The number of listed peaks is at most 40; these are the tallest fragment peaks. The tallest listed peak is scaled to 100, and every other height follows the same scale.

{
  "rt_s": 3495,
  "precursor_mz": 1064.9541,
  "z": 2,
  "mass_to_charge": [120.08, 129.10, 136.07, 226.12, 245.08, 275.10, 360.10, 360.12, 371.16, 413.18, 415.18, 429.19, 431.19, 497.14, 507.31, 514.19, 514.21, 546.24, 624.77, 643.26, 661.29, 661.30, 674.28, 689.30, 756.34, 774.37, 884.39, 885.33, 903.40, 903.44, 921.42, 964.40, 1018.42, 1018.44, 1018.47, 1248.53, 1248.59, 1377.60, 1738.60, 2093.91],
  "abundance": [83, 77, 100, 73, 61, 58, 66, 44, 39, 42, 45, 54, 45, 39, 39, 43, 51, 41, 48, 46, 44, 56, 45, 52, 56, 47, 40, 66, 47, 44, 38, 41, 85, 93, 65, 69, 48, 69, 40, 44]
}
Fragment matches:
| m/z | ion |
|---|---|
| 120.08 | immonium F |
| 360.10 | y3-H2O |
| 415.18 | int. AVDE |
| 514.21 | int. PTEAD |
| 546.24 | b5 |
| 643.26 | b6-H2O |
| 661.29 | b6 |
| 756.34 | b7-H2O |
| 774.37 | b7 |
| 903.40 | b8 |
| 964.40 | y9 |
| 1018.44 | b9 |
| 1248.53 | b11-H2O |
| 1377.60 | b12-H2O |
Ranked matches:
1. FPTEADLEDFTEAAVDEDD [90%]
Modifications: none | Molecular formula: C91H129N19O40 | Calculated monoisotopic mass: 2127.8644 Da | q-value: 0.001 | Source protein: Amyloid beta precursor like protein 2 (APLP2, Q06481) | Residues: 240-258 | Organism: Homo sapiens | Order not shown by the fragments: F1-A5, T11-D19

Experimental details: Origin (species): Homo sapiens. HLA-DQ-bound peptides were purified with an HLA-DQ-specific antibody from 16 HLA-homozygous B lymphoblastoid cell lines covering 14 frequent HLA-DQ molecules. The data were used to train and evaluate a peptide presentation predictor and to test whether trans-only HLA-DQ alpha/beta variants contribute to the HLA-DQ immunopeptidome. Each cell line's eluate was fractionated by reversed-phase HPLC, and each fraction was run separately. The sample: run type: fraction series; strain: IHW09004; material: HLA-homozygous B lymphoblastoid cells; medium: RPMI with 15% fetal bovine serum and sodium pyruvate; extract: HLA-DQ-bound peptides (SPVL3 antibody affinity eluate); fraction: RP-HPLC fraction 26. The peptides were measured without protease digestion. Acquired on TripleTOF 5600.